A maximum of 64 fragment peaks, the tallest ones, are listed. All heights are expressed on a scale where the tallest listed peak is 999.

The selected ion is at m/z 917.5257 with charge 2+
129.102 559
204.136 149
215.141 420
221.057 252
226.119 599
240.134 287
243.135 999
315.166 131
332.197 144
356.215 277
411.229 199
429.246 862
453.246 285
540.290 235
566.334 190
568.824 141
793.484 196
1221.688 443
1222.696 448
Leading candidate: IELEKPQLNLVQPQGK
How sure: fairly high, 90%
Mods: none; Elemental formula: C82H140N22O25; Error: +0.5 ppm; Intensity explained: 81%; Bonds covered: 6 of 15; Source protein: Xaa-Pro dipeptidyl-peptidase (pepX, Q04L26); Location: 238-253; Measured neutral mass: 1833.037 Da; Order taken from the database: I1-E2, E4-K5, P6-Q12, G15-K16
Peaks accounted for:
129.10,y1-H2O
204.14,y2
215.14,a2
226.12,internal PQ
243.14,b2
315.17,y3-NH3
332.20,y3
356.22,b3
429.25,y4
453.25,internal PQLN
566.33,internal PQLNL
1221.69,y11
1222.70,y11+i

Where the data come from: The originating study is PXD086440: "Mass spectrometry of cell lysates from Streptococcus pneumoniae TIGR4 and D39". Species listed for the study: Streptococcus pneumoniae TIGR4 and Streptococcus pneumoniae D39. The sample: strain: TIGR4; genotype: wild type; material: cell lysate; extract: size-exclusion fractions 4-5, >10 kDa, SDS-PAGE band. Digested with trypsin. Data were collected on Q Exactive HF.